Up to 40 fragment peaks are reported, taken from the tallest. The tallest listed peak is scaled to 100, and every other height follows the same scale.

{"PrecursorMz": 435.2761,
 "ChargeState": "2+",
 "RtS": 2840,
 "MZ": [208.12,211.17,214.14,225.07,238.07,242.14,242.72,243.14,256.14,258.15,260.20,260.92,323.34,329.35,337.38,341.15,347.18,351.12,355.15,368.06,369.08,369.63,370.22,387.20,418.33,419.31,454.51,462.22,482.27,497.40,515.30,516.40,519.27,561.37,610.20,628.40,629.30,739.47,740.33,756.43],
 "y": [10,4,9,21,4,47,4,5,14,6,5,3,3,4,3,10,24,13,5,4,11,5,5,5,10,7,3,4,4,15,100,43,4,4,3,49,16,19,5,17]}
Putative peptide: IQIPASLK
Confidence in the match: 99%
Modifications: none
Monoisotopic mass: 868.5382 Da
Matched intensity: 72%
Cleavages seen: 6 of 7
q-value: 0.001
Neutral mass: 868.538 Da
Residues whose order the peaks leave open: L7-K8
Peak labels: 515.30 is y5, 628.40 is y6, 242.14 is b2, 516.40 is y5 13C, 347.18 is y3, 225.07 is b2-NH3, 739.47 is y7-NH3, 756.43 is y7, 629.30 is y6 13C, 418.33 is y4, 214.14 is a2, 258.15 is y5²⁺, 260.20 is y2, 740.33 is y7-NH3 13C, 355.15 is b3

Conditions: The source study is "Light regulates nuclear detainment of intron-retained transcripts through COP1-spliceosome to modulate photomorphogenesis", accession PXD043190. The analysed material came from Arabidopsis thaliana. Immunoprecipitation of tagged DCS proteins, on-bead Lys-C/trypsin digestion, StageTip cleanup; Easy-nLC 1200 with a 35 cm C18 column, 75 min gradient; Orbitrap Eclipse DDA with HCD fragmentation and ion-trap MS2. Conditions of this sample: genotype: DCS6 overexpression (YFP tag); treatment: immunoprecipitation bait DCS6 (YFP tag). Protease: trypsin. The spectra were recorded with HCD fragmentation. MS2 resolution: low (0.5 m/z tolerance).